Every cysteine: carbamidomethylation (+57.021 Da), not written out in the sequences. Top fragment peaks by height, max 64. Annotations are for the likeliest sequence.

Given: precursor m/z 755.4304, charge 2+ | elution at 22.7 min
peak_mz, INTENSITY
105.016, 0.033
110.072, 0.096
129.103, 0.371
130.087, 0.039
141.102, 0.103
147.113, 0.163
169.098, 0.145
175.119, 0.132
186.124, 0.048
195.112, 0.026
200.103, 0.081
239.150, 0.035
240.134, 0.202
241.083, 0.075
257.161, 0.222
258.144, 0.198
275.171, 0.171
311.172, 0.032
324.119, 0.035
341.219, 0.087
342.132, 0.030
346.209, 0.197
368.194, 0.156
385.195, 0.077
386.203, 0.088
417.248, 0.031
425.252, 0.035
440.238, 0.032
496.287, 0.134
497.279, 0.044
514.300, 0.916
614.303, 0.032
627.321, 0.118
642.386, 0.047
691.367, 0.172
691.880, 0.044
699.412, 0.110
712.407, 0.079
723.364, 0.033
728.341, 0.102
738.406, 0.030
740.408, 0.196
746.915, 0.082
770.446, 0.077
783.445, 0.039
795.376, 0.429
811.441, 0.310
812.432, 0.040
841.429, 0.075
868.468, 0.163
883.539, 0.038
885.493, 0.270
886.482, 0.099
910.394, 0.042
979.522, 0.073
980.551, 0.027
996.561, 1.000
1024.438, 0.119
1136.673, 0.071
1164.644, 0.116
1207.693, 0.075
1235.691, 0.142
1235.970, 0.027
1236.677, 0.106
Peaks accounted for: 147.113: y1+ +K, 275.171: y2+ +Q, 346.209: y3+ +A, 417.248: y4+ +A, 514.300: y5+ +P, 642.386: y6+ +K, 699.412: y7+ +G, 770.446: y8+ +A, 883.539: y9+ +L, 385.195: b3+ +NNR, 627.321: b5+ +EI, 740.408: b6+ +L, 811.441: b7+ +A, 868.468: b8+ +G, 996.561: b9+ +K, 1164.644: b11+ +PA, 1235.691: b12+ +A, 129.103: y1-H2O+, 130.087: y1-NH3+, 257.161: y2-H2O+, 258.144: y2-NH3+, 497.279: y5-NH3+, 979.522: b9-NH3+, 712.407: a6+, 783.445: a7+, 1207.693: a12+, 746.915: p-NH3++, 141.102: int(PA-CO), 169.098: int(PA), 186.124: int(GK), 200.103: int(AQ), 240.134: int(PAA), 368.194: int(PAAQ)
Peptide: NNREILAGKPAAQK (prob. 0.99)
Mass error: +2.6 ppm; Share of listed intensity explained: 69%; Backbone bonds with an ion: 10 of 13; Order taken from the database: N1-R3, E4-I5

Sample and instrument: Taxon: Homo sapiens. Cleavage enzyme: trypsin. The method of fragmentation was HCD.